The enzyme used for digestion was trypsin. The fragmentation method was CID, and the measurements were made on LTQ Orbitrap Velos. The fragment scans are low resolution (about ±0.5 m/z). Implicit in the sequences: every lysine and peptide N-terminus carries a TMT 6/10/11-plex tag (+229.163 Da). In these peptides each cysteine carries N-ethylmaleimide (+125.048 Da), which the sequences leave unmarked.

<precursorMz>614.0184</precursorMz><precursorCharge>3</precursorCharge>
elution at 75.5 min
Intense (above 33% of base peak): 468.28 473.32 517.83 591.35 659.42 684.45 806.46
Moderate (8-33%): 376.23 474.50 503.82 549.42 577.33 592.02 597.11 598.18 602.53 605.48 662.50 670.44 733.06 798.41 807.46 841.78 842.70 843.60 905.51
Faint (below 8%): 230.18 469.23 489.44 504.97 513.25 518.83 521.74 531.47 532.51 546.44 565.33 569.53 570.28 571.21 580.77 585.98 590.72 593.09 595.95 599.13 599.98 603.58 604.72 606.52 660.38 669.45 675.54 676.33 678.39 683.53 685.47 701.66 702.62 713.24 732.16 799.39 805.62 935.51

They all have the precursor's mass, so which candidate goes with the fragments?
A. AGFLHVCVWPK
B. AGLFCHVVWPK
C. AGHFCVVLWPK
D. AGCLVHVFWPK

D, i.e. AGCLVHVFWPK.

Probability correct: 0.99
Marked peaks: 517.83 -> b7++; 468.28 -> b6++; 473.32 -> y2+; 591.35 -> b8++; 684.45 -> b9++; 806.46 -> y4+; 659.42 -> y3+; 798.41 -> b5+; 376.23 -> y1+; 905.51 -> y5+; 474.50 -> y2+ M+1; 807.46 -> y4+ M+1; 733.06 -> b10++; 799.39 -> b5+ M+1; 521.74 -> y6++; 935.51 -> b6+; 660.38 -> y3+ M+1